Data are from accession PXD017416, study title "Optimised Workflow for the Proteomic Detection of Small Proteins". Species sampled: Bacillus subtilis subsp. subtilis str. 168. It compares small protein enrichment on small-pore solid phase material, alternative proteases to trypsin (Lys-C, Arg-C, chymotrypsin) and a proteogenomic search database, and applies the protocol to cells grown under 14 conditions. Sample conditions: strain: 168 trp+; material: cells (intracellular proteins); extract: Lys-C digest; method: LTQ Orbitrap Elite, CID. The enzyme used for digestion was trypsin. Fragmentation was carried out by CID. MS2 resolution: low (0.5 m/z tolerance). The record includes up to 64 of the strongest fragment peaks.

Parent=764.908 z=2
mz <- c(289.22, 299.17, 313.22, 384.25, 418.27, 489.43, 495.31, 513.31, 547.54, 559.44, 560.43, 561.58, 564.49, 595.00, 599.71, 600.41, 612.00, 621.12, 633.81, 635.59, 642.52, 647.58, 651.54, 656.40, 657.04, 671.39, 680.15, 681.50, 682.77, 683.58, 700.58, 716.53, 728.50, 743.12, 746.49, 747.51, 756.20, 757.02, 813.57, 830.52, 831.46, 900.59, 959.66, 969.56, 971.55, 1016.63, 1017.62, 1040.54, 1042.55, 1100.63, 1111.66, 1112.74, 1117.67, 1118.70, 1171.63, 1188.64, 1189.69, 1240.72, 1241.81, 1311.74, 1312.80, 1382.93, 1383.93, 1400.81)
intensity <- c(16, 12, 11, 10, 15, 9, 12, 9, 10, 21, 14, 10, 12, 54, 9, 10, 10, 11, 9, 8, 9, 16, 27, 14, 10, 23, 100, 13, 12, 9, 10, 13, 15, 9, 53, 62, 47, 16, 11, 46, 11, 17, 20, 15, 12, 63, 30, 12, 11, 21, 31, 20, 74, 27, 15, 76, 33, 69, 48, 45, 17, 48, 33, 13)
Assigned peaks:
y3	289.22
y4	418.27
y5	489.43
y6	560.43
y7	716.53
y8	830.52
y9	959.66
y10	1016.63
y11	1117.67
y11++	559.44
y12	1188.64
y12++	595.00
y13++	651.54
y14++	680.15
b6	513.31
b9	813.57
b10	969.56
b11	1040.54
b12	1111.66
b13	1240.72
b14	1311.74
b14++	656.40
b15	1382.93
y11-NH3	1100.63
y12-NH3	1171.63
b6-H2O	495.31
b8-H2O	681.50
a4	313.22
a5	384.25
precursor-H2O++	756.20
y8 iso1	831.46
y10 iso1	1017.62
b12 iso1	1112.74
y11 iso1	1118.70
y12 iso1	1189.69
b13 iso1	1241.81
b14 iso1	1312.80
b15 iso1	1383.93
Peptide matches:
* GIGIATGENRAAEAAK 99%
Modifications: none
Calculated mass: 1527.8005 Da
Matched intensity: 74%
Cleavages seen: 14 of 15
Source protein: Cell division protein FtsZ (ftsZ, P17865)
Position in protein: 227-242
Species: Bacillus subtilis
Precursor neutral mass: 1527.801 Da